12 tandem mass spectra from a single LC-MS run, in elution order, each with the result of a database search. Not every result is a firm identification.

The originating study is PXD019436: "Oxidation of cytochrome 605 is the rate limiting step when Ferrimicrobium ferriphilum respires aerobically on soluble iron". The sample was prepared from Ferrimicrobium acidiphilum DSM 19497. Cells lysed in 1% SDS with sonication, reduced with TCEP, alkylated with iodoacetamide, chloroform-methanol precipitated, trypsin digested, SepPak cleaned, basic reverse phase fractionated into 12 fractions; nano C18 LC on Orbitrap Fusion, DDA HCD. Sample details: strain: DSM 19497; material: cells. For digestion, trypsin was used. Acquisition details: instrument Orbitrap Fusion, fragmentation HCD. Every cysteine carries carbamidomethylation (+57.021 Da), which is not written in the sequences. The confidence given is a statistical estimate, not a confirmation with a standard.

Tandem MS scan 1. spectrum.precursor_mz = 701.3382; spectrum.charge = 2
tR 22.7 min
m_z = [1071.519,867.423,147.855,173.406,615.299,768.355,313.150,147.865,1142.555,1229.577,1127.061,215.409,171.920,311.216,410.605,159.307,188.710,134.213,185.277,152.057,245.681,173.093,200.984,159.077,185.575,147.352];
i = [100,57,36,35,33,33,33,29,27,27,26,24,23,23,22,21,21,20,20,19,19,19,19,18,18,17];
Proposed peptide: TASAGFVNM[+15.9949]TATSK
Chance of being right: 90%
Monoisotopic mass: 1400.6606 Da
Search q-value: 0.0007
Protein match: 3-oxoacyl-[acyl-carrier-protein] synthase 2 (fabF2, A0A0D8FRM2)
Position in protein: 191-204
Taxon: Ferrimicrobium acidiphilum
Fragment assignments:
mz,ion
768.36,y7
867.42,y8
1071.52,y10
1142.56,y11
1229.58,y12
615.30,y12^2
173.09,b2
313.15,b4-18
159.08,AS internal

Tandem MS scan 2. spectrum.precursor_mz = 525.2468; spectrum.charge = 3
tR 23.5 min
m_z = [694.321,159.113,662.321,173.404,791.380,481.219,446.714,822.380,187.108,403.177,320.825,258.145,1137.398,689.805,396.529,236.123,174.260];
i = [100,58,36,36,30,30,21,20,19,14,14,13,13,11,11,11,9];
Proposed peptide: SVAIDHEGM[+15.9949]SADGLR
Chance of being right: 60%
Fragment assignments:
mz,ion
822.38,y8
694.32,y13^2
187.11,b2
258.15,b3
403.18,y8-17^2
662.32,y13-64^2
791.38,b8-18
159.11,a2

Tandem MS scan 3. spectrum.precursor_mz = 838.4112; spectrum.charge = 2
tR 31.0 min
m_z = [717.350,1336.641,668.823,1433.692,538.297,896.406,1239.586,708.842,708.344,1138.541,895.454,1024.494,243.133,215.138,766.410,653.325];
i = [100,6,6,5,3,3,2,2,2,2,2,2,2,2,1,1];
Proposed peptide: LEPPTNEELDVTYR
Chance of being right: 99%
Monoisotopic mass: 1674.8101 Da
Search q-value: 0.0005
Protein match: ATP-binding protein (FEAC_07720, A0A0D8FVM5)
Position in protein: 339-352
Taxon: Ferrimicrobium acidiphilum
Fragment assignments:
mz,ion
653.33,y5
766.41,y6
895.45,y7
1024.49,y8
1239.59,y10
1336.64,y11
668.82,y11^2
1433.69,y12
717.35,y12^2
243.13,b2
708.34,y12-18^2
708.84,y12-17^2
215.14,a2

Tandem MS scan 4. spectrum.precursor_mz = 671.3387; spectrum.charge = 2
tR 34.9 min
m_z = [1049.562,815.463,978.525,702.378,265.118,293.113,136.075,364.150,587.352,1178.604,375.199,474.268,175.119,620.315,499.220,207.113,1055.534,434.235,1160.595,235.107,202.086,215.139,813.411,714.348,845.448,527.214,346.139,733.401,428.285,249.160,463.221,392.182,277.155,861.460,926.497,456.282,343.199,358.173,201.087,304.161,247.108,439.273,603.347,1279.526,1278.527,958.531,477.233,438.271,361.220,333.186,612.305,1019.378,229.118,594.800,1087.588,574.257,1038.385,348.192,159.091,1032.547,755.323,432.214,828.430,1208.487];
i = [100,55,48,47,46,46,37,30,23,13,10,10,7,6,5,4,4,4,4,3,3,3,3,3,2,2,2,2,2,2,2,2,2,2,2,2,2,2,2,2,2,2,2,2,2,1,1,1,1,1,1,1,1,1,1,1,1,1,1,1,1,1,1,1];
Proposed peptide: YEAYLDLVAER
Chance of being right: 99%
Monoisotopic mass: 1340.6612 Da
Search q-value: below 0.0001
Protein match: Molybdopterin synthase catalytic subunit 1 (moaE1, A0A0D8FUN6)
Position in protein: 65-75
Taxon: Ferrimicrobium acidiphilum
Fragment assignments:
mz,ion
175.12,y1
304.16,y2
375.20,y3
474.27,y4
587.35,y5
702.38,y6
815.46,y7
978.53,y8
1049.56,y9
1178.60,y10
293.11,b2
364.15,b3
527.21,b4
755.32,b6
358.17,y3-17
1160.60,y10-18
346.14,b3-18
265.12,a2
499.22,a4
201.09,EA internal
207.11,AY-28 internal
229.12,LD internal
235.11,AY internal
249.16,YL-28 internal
277.16,YL internal
348.19,AYL internal
392.18,YLD internal
463.22,AYLD internal
477.23,EAYL internal
136.08,Imm-Y
Likely interfering peptide: VDRVEDVLELNQEISVR (3+, m/z 671.69): y3 361.22, y5 603.35, b7 813.41, y7 845.45, b8 926.50, y8 958.53, b9 1055.53

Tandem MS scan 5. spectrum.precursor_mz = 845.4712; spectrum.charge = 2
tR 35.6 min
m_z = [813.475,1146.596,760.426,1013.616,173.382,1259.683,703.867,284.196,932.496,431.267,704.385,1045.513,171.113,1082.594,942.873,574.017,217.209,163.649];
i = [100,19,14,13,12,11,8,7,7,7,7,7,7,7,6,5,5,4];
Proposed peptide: AVLFLDVVRPM[+15.9949]SGAAK
Chance of being right: 90%
Monoisotopic mass: 1688.9284 Da
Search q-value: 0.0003
Protein match: Aspartyl/asparaginyl beta-hydroxylase (FEAC_21390, A0A0D8FS92)
Position in protein: 220-235
Taxon: Ferrimicrobium acidiphilum
Fragment assignments:
mz,ion
932.50,y9
1146.60,y11
1259.68,y12
703.87,y13^2
760.43,y14^2
171.11,b2
284.20,b3
431.27,b4
1013.62,b9
1082.59,y11-64
813.48,precursor-64^2

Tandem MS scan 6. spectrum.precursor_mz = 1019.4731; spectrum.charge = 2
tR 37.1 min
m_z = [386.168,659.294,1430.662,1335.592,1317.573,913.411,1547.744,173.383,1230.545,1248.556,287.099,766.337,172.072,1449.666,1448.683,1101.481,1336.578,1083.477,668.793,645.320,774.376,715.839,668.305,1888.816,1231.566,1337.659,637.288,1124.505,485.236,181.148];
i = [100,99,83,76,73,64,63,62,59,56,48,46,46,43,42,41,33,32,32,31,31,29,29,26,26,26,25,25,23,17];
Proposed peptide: LGEAHEEFSTFSIVNGDVS
Chance of being right: 90%
Monoisotopic mass: 2036.9327 Da
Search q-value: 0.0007
Protein match: Uncharacterized protein (FEAC_07730, A0A0D8FWN4)
Position in protein: 313-331
Taxon: Ferrimicrobium acidiphilum
Fragment assignments:
mz,ion
637.29,b6
766.34,b7
913.41,b8
1101.48,b10
1248.56,b11
1335.59,b12
668.31,b12^2
1448.68,b13
1547.74,b14
774.38,b14^2
1083.48,b10-18
1230.55,b11-18
1317.57,b12-18
659.29,b12-18^2
1430.66,b13-18
715.84,b13-18^2
172.07,NG internal
287.10,NGD internal
386.17,VNGD internal

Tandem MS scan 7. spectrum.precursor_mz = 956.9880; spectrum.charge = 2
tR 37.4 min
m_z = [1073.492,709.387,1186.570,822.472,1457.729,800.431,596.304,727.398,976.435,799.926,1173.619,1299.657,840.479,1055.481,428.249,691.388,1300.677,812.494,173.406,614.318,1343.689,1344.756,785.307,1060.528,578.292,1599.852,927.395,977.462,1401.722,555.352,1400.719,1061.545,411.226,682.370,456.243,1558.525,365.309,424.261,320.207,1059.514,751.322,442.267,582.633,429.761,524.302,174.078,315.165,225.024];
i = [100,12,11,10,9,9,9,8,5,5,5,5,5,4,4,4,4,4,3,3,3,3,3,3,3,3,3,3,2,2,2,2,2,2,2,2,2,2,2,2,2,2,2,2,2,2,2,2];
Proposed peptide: LGDGLGTLIPPQMESDAAK
Chance of being right: 90%
Monoisotopic mass: 1911.9612 Da
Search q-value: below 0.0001
Protein match: DNA-directed RNA polymerase subunit omega (rpoZ, A0A0D8FST9)
Position in protein: 43-61
Taxon: Ferrimicrobium acidiphilum
Fragment assignments:
mz,ion
751.32,y7
976.44,y9
1073.49,y10
1186.57,y11
1299.66,y12
1400.72,y13
1457.73,y14
456.24,b5
614.32,b7
727.40,b8
840.48,b9
1055.48,y10-18
596.30,b7-18
709.39,b8-18
822.47,b9-18
428.25,a5
1401.72,y13 13C

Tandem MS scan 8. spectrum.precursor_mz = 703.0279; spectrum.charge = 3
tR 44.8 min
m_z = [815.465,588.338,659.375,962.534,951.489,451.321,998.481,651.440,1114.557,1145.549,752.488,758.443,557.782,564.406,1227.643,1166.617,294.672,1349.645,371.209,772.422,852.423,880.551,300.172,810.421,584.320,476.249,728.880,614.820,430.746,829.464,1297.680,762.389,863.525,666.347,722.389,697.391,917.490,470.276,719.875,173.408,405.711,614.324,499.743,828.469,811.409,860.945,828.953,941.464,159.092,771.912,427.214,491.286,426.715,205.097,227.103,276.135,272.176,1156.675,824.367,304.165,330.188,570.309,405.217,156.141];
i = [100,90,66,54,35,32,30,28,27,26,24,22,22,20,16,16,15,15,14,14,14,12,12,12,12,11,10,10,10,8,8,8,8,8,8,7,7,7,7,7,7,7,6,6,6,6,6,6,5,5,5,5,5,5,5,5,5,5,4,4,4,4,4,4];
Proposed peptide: LWAVNPEMGFFGVAPGTSVK
Chance of being right: 99%
Monoisotopic mass: 2106.0608 Da
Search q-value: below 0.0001
Protein match: Phosphoenolpyruvate carboxykinase [GTP] (pckG, A0A0D8FW99)
Position in protein: 297-316
Taxon: Ferrimicrobium acidiphilum
Fragment assignments:
mz,ion
491.29,y5
588.34,y6
294.67,y6^2
659.38,y7
330.19,y7^2
758.44,y8
815.47,y9
962.53,y10
1166.62,y12
1297.68,y13
762.39,y15^2
300.17,b2
371.21,b3
470.28,b4
584.32,b5
810.42,b7
941.46,b8
998.48,b9
1145.55,b10
1349.65,b12
272.18,a2
205.10,GF internal
227.10,PE internal
304.17,FGV internal
159.09,Imm-W

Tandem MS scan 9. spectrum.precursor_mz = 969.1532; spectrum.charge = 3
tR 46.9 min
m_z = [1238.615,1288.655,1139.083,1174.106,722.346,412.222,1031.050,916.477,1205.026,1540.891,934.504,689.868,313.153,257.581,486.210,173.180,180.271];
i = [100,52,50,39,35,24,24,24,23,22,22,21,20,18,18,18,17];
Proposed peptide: GATTVEADTVEAIDKNVQELVSAM[+15.9949]LER
Chance of being right: 60%
Fragment assignments:
mz,ion
722.35,y6
934.50,y8
916.48,y16^2
1174.11,y21^2
1238.62,y22^2
313.15,b4-18
412.22,b5-18

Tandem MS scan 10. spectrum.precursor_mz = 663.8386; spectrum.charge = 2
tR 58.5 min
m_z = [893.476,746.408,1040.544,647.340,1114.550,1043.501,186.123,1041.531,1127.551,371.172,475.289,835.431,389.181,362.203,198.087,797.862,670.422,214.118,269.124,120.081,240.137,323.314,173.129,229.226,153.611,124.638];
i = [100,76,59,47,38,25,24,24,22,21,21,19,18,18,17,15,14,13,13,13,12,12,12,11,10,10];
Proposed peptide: GASAFFVGDISGAK
Chance of being right: 90%
Monoisotopic mass: 1325.6616 Da
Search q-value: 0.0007
Protein match: Bacterial membrane protein YfhO (FEAC_03120, A0A0D8FXK0)
Position in protein: 636-649
Taxon: Ferrimicrobium acidiphilum
Fragment assignments:
mz,ion
362.20,y4
475.29,y5
647.34,y7
746.41,y8
893.48,y9
1040.54,y10
198.09,b3-18
269.12,b4-18
120.08,Imm-F

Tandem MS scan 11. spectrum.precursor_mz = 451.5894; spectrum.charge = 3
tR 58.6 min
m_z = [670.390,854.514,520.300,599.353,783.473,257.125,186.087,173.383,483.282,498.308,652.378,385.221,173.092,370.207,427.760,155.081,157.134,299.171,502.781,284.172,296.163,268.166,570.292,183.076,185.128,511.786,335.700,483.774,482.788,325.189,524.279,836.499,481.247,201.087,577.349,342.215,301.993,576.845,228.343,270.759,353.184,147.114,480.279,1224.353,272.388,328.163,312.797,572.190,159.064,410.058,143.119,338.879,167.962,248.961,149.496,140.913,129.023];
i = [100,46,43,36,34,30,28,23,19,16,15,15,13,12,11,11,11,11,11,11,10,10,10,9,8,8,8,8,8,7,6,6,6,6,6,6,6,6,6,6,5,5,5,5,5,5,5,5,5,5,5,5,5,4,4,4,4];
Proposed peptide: EALGQAIATLTHK
Chance of being right: 99%
Monoisotopic mass: 1351.7460 Da
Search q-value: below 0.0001
Protein match: Acyl-homoserine lactone acylase QuiP (quiP, A0A0D8FX35)
Position in protein: 694-706
Taxon: Ferrimicrobium acidiphilum
Fragment assignments:
mz,ion
147.11,y1
284.17,y2
385.22,y3
498.31,y4
599.35,y5
670.39,y6
335.70,y6^2
783.47,y7
854.51,y8
427.76,y8^2
520.30,y10^2
576.85,y11^2
201.09,b2
570.29,b6
652.38,y6-18
836.50,y8-18
482.79,y9-18^2
483.28,y9-17^2
511.79,y10-17^2
183.08,b2-18
296.16,b3-18
353.18,b4-18
481.25,b5-18
173.09,a2
157.13,AL-28 internal
185.13,AL internal
186.09,GQ internal
257.13,GQA internal
299.17,LGQ internal
370.21,ALGQ internal
577.35,y11^2 13C

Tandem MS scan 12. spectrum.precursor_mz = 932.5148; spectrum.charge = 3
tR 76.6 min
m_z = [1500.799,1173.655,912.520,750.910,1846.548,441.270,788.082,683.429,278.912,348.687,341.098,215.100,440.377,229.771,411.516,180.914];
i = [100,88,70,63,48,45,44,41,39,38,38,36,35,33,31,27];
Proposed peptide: DVLLVQMAGLIAAPMVNFASALNALPR
Chance of being right: 60%
Fragment assignments:
mz,ion
683.43,y6
912.52,y9
1173.66,y11
1500.80,y14
750.91,y14^2
215.10,b2
441.27,b4